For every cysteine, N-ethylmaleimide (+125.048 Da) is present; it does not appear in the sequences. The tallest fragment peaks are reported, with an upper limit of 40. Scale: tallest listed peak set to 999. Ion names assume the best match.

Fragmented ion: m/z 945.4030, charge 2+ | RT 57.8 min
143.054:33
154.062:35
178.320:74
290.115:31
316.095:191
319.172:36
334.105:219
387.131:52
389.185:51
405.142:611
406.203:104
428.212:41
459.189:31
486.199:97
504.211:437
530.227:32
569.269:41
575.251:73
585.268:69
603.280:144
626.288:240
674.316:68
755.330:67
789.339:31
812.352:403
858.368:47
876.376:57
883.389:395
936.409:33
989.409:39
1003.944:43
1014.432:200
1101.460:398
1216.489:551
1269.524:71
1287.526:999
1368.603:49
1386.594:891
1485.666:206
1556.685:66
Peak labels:
319.17 → y3 +SGR
406.20 → y4 +S
569.27 → y5 +Y
626.29 → y6 +G
755.33 → y7 +E
812.35 → y8 +G
883.39 → y9 +A
1014.43 → y10 +M
1101.46 → y11 +S
1216.49 → y12 +D
1287.53 → y13 +A
1386.59 → y14 +V
1485.67 → y15 +V
1556.69 → y16 +A
334.11 → b3 +DSM
405.14 → b4 +A
504.21 → b5 +V
603.28 → b6 +V
674.32 → b7 +A
789.34 → b8 +D
876.38 → b9 +S
1269.52 → y13-H2O
316.10 → b3-H2O
387.13 → b4-H2O
486.20 → b5-H2O
585.27 → b6-H2O
858.37 → b9-H2O
989.41 → b10-H2O
290.12 → internal SMA
389.19 → internal SMAV
Leading candidate: DSMAVVADSMAGEGYSSGR
Conf.: 99%
Mods: none
Precursor mass error: -0.9 ppm
From protein: Nucleotide-sugar transporter-domain containing protein (AAT19DRAFT_15507, A0A2T0A7G2)
Protein's organism: Rhodotorula toruloides
Observed mass: 1888.791 Da
Order taken from the database: D1-M3, S17-R19

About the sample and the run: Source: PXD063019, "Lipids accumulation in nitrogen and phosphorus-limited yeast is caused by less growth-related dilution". The study covers Yarrowia lipolytica and Rhodotorula toruloides. Protease for the digest: trypsin. Acquired with HCD fragmentation.